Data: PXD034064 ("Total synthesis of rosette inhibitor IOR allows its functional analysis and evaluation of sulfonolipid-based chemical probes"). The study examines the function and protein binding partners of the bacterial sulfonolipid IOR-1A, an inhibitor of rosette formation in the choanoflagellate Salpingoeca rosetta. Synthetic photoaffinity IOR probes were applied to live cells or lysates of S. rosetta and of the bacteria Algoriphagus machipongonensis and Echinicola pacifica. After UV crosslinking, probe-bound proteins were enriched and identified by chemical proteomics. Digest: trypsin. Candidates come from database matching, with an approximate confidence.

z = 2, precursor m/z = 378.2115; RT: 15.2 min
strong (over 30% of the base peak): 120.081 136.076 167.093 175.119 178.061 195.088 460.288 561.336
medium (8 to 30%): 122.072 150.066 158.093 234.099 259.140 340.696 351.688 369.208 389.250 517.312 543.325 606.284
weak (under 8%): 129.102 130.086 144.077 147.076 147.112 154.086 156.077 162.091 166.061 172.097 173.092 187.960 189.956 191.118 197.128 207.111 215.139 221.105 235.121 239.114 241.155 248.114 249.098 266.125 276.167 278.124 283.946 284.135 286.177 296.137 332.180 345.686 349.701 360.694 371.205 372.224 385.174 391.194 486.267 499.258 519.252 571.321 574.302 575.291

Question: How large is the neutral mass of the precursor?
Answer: 754.408 Da, which is the difference m/z − 1.00728 multiplied by 2.

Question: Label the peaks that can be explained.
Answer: 175.119 -> y1 | 276.167 -> y2 | 389.250 -> y3 | 460.288 -> y4 | 517.312 -> y5 | 239.114 -> b2 | 296.137 -> b3 | 158.093 -> y1-17 | 259.140 -> y2-17 | 372.224 -> y3-17 | 221.105 -> b2-18 | 278.124 -> b3-18 | 369.208 -> parent-18^2+

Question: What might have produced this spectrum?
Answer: HTGALTR
Est. probability: 98%

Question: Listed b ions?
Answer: b2 and b3.

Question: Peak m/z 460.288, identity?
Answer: The ion at m/z 460.288 is y4, corresponding to the last 4 residues (ALTR), charge 1+.